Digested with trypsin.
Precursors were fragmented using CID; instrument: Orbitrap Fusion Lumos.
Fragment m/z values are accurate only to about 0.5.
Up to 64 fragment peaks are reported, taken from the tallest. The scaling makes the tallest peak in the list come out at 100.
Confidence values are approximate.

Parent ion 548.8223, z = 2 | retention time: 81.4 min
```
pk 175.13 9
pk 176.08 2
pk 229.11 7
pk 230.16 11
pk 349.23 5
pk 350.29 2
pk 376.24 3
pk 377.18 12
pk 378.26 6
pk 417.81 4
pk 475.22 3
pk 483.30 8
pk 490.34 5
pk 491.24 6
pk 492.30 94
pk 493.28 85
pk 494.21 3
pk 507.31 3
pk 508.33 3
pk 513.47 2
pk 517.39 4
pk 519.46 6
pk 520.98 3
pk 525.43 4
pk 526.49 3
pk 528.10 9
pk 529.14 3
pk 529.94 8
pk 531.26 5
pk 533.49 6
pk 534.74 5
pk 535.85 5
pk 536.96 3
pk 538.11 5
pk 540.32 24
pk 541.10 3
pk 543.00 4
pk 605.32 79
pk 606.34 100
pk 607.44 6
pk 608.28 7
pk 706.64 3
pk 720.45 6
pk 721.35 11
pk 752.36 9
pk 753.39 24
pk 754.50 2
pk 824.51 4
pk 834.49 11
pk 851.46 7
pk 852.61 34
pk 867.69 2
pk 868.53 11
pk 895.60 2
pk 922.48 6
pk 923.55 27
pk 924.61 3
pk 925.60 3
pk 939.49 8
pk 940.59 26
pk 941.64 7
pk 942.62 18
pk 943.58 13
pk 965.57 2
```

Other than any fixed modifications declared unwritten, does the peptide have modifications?
Yes. Modification entry: a TMT 6/10/11-plex tag on the N-terminus.

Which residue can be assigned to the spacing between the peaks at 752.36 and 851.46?
Gap: 99.10 | Match: valine (V) | Residue mass: 99.07

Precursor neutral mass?
Taking the proton mass 1.00728 off the m/z and then multiplying by 2 gives 1095.630 Da.

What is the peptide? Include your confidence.
(+229.16)-FIDFVAR (very strong, 99%)

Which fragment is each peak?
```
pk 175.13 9 y1
pk 176.08 2 ?
pk 229.11 7 y2-NH3
pk 230.16 11 ?
pk 349.23 5 a1
pk 350.29 2 ?
pk 376.24 3 ?
pk 377.18 12 b1
pk 378.26 6 ?
pk 417.81 4 ?
pk 475.22 3 y4-NH3
pk 483.30 8 ?
pk 490.34 5 b2
pk 491.24 6 ?
pk 492.30 94 y4
pk 493.28 85 ?
pk 494.21 3 ?
pk 507.31 3 ?
pk 508.33 3 ?
pk 513.47 2 ?
pk 517.39 4 ?
pk 519.46 6 ?
pk 520.98 3 ?
pk 525.43 4 ?
pk 526.49 3 ?
pk 528.10 9 ?
pk 529.14 3 ?
pk 529.94 8 ?
pk 531.26 5 ?
pk 533.49 6 ?
pk 534.74 5 ?
pk 535.85 5 ?
pk 536.96 3 ?
pk 538.11 5 ?
pk 540.32 24 ?
pk 541.10 3 ?
pk 543.00 4 ?
pk 605.32 79 b3
pk 606.34 100 ?
pk 607.44 6 ?
pk 608.28 7 ?
pk 706.64 3 ?
pk 720.45 6 y6
pk 721.35 11 ?
pk 752.36 9 b4
pk 753.39 24 ?
pk 754.50 2 ?
pk 824.51 4 ?
pk 834.49 11 ?
pk 851.46 7 b5
pk 852.61 34 ?
pk 867.69 2 ?
pk 868.53 11 ?
pk 895.60 2 ?
pk 922.48 6 b6
pk 923.55 27 ?
pk 924.61 3 ?
pk 925.60 3 ?
pk 939.49 8 ?
pk 940.59 26 ?
pk 941.64 7 ?
pk 942.62 18 ?
pk 943.58 13 ?
pk 965.57 2 ?
```

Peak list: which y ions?
y1, y4 and y6.

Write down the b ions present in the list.
b1, b2, b3, b4, b5 and b6.

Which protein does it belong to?
Kininogen-1 (KNG1, P01042), residues 318 to 324.